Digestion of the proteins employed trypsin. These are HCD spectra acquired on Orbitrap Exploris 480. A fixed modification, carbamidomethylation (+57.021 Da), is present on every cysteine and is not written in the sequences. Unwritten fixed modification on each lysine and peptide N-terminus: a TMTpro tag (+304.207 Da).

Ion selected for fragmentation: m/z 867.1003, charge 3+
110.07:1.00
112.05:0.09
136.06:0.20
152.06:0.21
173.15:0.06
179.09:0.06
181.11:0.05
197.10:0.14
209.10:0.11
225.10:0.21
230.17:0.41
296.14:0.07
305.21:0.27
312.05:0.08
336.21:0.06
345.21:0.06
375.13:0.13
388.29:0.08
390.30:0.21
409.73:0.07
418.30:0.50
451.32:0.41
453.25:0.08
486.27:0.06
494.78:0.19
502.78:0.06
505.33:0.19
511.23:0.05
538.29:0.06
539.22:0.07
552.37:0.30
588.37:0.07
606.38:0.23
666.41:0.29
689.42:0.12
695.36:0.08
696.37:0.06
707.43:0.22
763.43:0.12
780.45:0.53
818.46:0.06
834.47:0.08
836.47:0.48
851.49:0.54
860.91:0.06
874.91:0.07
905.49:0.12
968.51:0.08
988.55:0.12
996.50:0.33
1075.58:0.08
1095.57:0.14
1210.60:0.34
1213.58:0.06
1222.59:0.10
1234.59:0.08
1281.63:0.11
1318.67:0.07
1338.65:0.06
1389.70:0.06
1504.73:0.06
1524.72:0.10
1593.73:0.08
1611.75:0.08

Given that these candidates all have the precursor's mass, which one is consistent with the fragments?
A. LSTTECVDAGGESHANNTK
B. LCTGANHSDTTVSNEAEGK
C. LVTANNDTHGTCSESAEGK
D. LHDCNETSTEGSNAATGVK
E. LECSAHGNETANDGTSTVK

A.

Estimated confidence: 0.99
Peak labels: 110.07 -> H immonium | 851.49 -> y5+ | 780.45 -> y4+ | 418.30 -> b1+ | 836.47 -> b5+ | 451.32 -> y1+ | 1210.60 -> b8+ | 996.50 -> b6+ | 552.37 -> y2+ | 666.41 -> y3+ | 305.21 -> cleaved tag | 606.38 -> b3+ | 707.43 -> b4+ | 390.30 -> a1+ | 225.10 -> internal SH | 494.78 -> y6++ | 505.33 -> b2+ | 197.10 -> internal SH-CO | 1095.57 -> b7+ | 375.13 -> internal CVD | 988.55 -> y6+ | 763.43 -> y4-NH3+ | 689.42 -> b4-H2O+ | 209.10 -> internal HA | 1281.63 -> b9+ | 1524.72 -> b12+ | 1075.58 -> y7+ | 1593.73 -> b13-H2O+ | 834.47 -> y5-NH3+ | 968.51 -> a6+ | 695.36 -> y11++ | 1611.75 -> b13+ | 296.14 -> internal SHA | 1318.67 -> y10+ | 874.91 -> b14++ | 588.37 -> b3-H2O+ | 538.29 -> y7++ | 1504.73 -> y12+ | 486.27 -> y6-NH3++ | 1389.70 -> y11+ | 818.46 -> b5-H2O+ | 1338.65 -> b10+ | 181.11 -> internal HA-CO